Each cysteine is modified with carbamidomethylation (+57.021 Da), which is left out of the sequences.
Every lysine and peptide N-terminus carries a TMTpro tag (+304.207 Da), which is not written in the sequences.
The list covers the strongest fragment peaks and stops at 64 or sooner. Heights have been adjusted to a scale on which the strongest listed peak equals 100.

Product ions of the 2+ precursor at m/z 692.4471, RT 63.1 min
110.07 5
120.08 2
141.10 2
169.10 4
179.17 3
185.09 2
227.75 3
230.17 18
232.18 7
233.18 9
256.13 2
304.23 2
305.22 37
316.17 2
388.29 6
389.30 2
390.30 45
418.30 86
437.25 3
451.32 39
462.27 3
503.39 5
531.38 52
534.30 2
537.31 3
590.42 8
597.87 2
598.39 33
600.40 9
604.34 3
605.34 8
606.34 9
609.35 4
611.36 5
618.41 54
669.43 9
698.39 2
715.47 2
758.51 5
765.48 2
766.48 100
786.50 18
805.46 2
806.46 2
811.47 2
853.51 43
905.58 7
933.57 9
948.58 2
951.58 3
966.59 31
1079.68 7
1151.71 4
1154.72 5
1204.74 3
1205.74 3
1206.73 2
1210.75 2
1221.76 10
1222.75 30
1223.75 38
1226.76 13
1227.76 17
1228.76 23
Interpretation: ILSPAFK
Match probability: 0.99
Bonds covered: 6 of 6 | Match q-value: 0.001 | Precursor neutral mass: 1382.880 Da | Specificity: one end was not made by the enzyme
Peak labels: 120.08 Imm-F, 141.10 int PA-CO, 169.10 int PA, 185.09 int SP, 256.13 int SPA, 305.22 cleaved tag, 316.17 int PAF, 390.30 a1, 418.30 b1, 451.32 y1, 503.39 a2, 531.38 b2, 590.42 a3, 598.39 y2, 600.40 b3-H2O, 618.41 b3, 669.43 y3, 715.47 b4, 758.51 a5, 766.48 y4, 786.50 b5, 853.51 y5, 905.58 a6, 933.57 b6, 948.58 y6-H2O, 966.59 y6

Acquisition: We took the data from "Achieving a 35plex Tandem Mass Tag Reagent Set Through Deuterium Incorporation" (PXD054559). The sample material stems from Homo sapiens. Conditions of this sample: material: cells. For digestion, trypsin was used. The experiment used HCD for fragmentation.